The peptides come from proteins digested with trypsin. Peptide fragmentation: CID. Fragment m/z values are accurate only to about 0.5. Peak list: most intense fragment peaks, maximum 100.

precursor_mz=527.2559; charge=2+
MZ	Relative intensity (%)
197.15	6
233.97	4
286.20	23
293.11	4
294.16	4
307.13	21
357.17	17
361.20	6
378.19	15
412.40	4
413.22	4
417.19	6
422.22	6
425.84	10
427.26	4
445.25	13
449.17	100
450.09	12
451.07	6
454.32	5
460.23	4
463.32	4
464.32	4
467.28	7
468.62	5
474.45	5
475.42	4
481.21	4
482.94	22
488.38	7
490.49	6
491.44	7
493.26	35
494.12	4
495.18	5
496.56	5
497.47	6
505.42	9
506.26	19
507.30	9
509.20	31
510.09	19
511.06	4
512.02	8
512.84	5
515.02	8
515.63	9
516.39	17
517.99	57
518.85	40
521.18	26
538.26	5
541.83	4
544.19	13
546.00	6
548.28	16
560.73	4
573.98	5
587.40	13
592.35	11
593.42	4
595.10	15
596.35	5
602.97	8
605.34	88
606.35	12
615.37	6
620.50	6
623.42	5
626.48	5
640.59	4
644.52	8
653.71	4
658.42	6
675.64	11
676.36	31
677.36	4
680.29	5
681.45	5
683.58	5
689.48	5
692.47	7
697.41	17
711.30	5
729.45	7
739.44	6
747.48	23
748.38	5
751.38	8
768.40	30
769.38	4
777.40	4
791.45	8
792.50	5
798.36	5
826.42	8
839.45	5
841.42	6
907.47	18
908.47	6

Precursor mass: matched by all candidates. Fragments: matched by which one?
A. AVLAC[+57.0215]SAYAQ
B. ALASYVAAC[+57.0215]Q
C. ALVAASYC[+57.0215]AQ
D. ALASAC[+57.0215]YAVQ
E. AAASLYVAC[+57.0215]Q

The answer is ALASYVAAC[+57.0215]Q, option B.

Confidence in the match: very high
Peak assignments: y2 (307.13), y3 (378.19), y4 (449.17), y5 (548.28), y6 (711.30), y7 (798.36), b5 (506.26), b6 (605.34), b7 (676.36), b8 (747.48), b9 (907.47), b6-H2O (587.40), b7-H2O (658.42), b8-H2O (729.45), p-H2O^2 (517.99), y4 iso1 (450.09), b5 iso1 (507.30), b6 iso1 (606.35), b7 iso1 (677.36), b8 iso1 (748.38), b9 iso1 (908.47)